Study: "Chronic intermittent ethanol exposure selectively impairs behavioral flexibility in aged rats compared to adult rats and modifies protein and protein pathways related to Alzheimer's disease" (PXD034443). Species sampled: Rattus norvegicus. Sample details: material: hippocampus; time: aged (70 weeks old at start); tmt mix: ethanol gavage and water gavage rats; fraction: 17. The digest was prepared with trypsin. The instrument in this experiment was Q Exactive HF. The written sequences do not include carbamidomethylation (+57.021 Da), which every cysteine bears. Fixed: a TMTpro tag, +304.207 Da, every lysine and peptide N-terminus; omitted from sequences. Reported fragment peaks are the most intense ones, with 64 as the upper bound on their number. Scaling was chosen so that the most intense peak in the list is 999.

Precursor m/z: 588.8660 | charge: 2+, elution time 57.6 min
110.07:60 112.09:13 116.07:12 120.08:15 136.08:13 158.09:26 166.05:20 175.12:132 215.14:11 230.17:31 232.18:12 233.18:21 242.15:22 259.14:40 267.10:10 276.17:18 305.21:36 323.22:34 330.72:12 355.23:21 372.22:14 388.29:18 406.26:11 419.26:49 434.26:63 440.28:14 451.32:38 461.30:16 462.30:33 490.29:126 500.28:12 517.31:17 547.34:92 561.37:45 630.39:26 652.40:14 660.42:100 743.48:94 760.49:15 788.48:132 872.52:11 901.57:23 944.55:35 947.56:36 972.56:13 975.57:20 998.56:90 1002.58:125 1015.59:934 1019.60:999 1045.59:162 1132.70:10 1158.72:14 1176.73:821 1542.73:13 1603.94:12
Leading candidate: EILQITR [65%]; EILQLTR [35%]
The sequence fits with Ile and with Leu.
Ions assigned, taking the likeliest candidate: 112.09 = imm. R-NH3, 158.09 = y1-NH3, 175.12 = y1, 259.14 = y2-NH3, 276.17 = y2, 305.21 = tag ion, 372.22 = y3-NH3, 406.26 = a1, 434.26 = b1, 500.28 = y4-NH3, 517.31 = y4, 547.34 = b2, 630.39 = y5, 660.42 = b3, 743.48 = y6, 760.49 = a4, 788.48 = b4, 901.57 = b5, 1176.73 = parent